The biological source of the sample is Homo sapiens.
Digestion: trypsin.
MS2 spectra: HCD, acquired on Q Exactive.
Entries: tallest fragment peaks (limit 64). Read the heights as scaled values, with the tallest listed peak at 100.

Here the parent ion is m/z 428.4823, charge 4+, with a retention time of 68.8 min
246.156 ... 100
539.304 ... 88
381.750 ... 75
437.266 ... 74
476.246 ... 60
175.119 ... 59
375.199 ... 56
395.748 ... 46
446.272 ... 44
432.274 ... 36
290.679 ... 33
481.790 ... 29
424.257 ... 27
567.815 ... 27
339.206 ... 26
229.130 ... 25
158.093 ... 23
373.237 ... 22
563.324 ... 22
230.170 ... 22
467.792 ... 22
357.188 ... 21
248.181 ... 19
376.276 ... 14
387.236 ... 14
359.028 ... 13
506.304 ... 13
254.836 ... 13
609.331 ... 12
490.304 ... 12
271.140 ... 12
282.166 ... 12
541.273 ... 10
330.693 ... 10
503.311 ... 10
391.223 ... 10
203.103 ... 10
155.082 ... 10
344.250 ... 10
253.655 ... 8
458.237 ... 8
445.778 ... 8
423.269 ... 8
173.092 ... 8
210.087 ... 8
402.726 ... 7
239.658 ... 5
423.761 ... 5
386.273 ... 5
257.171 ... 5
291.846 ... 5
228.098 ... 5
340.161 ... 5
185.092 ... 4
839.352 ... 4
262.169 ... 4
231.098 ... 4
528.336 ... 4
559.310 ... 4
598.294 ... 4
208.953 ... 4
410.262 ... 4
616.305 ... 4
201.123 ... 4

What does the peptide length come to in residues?
The peptide has 14 residues.

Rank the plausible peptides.
(+229.16)-RHGPLTADGTTEAR (prob. 0.99)

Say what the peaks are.
175.119: y1, 246.156: y2, 375.199: y3, 476.246: y4, 386.273: b1, 262.169: b2++, 290.679: b3++, 339.206: b4++, 395.748: b5++, 446.272: b6++, 481.790: b7++, 539.304: b8++, 567.815: b9++, 158.093: y1-NH3, 229.130: y2-NH3, 357.188: y3-H2O, 458.237: y4-H2O, 616.305: y6-H2O, 506.304: b2-NH3, 253.655: b2-NH3++, 563.324: b3-NH3, 282.166: b3-NH3++, 330.693: b4-NH3++, 387.236: b5-NH3++, 437.266: b6-H2O++, 609.331: b10-H2O++, 155.082: int(GP), 173.092: int(TA), 185.092: int(TT-H2O), 203.103: int(TT), 231.098: int(TE), 230.170: tag ion

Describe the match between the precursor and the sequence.
Computed m/z 428.4826, giving -0.6 ppm error.

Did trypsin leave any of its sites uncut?
The chain stayed uncut after R1, which makes 1.

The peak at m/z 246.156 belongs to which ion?
The ion observed at m/z 246.156 is y2. It represents the last 2 residues (AR), charge 1+.